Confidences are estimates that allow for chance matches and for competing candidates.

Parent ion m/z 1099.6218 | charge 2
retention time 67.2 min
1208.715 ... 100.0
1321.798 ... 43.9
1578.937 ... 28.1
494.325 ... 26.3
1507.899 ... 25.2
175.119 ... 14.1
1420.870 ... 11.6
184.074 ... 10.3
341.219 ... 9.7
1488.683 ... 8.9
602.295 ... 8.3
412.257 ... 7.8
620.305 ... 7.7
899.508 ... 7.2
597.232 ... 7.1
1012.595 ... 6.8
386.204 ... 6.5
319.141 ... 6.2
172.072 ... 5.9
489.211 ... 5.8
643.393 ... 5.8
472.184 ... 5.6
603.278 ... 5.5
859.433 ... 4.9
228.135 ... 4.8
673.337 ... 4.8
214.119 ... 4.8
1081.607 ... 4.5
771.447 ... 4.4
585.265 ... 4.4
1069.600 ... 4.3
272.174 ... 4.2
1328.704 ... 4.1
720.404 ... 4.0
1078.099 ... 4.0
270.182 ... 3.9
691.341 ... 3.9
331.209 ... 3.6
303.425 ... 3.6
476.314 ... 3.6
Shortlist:
#1 SFGTNIASVLPVLQQGAALGVR | 0.99
Elemental formula: C98H164N28O29
Error: +3.2 ppm
Intensity explained: 73%
Backbone bonds with an ion: 11 of 21
Species: Candidatus Nitrospira
Observed mass: 2197.229 Da
Assignments: y1 at 175.119 | int(NI) at 228.135 | int(LGV) at 270.182 | y3 at 331.209 | int(VLQ) at 341.219 | int(GTNI) at 386.204 | b5-H2O at 489.211 | b6-H2O at 602.295 | b6-NH3 at 603.278 | b6 at 620.305 | y7 at 643.393 | b7-H2O at 673.337 | b7 at 691.341 | y8 at 771.447 | b9-H2O at 859.433 | y9 at 899.508 | y10 at 1012.595 | y12 at 1208.715 | y13 at 1321.798 | y14 at 1420.870 | y15 at 1507.899 | y16 at 1578.937

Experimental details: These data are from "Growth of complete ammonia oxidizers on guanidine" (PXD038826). The sample was taken from Candidatus Nitrospira inopinata. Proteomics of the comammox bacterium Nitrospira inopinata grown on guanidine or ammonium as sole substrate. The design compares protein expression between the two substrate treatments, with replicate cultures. Protease used: trypsin. How were the spectra acquired? On Q Exactive HF, using HCD.